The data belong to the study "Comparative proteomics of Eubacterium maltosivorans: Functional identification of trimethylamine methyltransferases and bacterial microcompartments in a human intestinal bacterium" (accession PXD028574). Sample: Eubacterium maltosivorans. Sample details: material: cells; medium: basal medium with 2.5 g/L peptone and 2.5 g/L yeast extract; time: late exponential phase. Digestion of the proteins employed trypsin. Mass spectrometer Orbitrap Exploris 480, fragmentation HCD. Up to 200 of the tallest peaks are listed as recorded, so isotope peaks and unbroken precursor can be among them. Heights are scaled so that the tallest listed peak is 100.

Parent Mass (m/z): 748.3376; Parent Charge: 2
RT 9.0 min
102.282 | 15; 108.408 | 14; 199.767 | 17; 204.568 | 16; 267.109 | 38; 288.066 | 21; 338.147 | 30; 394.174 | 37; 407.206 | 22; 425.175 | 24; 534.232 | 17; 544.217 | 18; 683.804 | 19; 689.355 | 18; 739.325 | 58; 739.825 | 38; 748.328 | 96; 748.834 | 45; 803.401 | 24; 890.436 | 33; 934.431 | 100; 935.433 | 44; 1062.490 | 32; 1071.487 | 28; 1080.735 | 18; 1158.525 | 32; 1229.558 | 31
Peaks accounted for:
ion	m/z
y3	407.206
y8	934.431
y9	1071.487
y10	1158.525
y11	1229.558
y12²⁺	683.804
b2	267.109
b3	338.147
b4	425.175
parent-H2O²⁺	739.325
parent²⁺	748.328
parent-H2O²⁺+i	739.825
parent²⁺+i	748.834
y8+i	935.433
Candidates:
#1 EHASHPSIDDMTR | highly likely, 90%
Modifications: none | Chemical formula: C60H94N20O23S | Matched intensity: 68% | Bonds covered: 6 of 12 | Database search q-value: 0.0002 | Organism: Eubacterium maltosivorans | Observed mass: 1494.661 Da